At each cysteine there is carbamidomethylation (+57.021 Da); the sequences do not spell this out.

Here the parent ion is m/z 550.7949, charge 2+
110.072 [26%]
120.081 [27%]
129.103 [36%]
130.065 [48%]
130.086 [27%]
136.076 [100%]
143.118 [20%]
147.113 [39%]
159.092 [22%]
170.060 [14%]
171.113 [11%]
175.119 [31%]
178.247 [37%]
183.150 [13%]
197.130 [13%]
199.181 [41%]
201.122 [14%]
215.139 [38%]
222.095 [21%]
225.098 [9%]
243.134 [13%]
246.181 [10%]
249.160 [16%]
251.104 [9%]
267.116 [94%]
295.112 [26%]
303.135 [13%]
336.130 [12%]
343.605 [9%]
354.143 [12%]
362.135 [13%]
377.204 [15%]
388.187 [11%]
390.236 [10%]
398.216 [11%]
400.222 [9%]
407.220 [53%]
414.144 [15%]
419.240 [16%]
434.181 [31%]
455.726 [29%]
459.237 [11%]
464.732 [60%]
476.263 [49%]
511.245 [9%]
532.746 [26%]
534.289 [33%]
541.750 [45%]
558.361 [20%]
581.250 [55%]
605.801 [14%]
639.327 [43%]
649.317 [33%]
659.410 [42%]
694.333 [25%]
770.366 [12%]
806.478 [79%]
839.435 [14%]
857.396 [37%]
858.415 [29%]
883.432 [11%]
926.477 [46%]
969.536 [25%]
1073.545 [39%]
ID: MYFTGLQIK (99%)
Modifications: none
Molecular formula: C52H81N11O13S
Error: +1.5 ppm
Bonds covered: 5 of 8
Precursor neutral mass: 1099.575 Da
Order not fixed by the main ion series: G5-I8
Annotated peaks: {"136.076": "imm(Y)", "267.116": "a2", "806.478": "y7", "659.410": "y6", "147.113": "y1", "129.103": "y1-H2O", "120.081": "imm(F)", "130.086": "y1-NH3", "295.112": "b2", "969.536": "y8", "558.361": "y5", "400.222": "int TGLQ"}

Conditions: The sample was sourced from Moorella thermoacetica ATCC 39073. Sample details: strain: ATCC 39073. The sample was digested using trypsin. Fragment spectra were generated by HCD and measured on Orbitrap Fusion Lumos.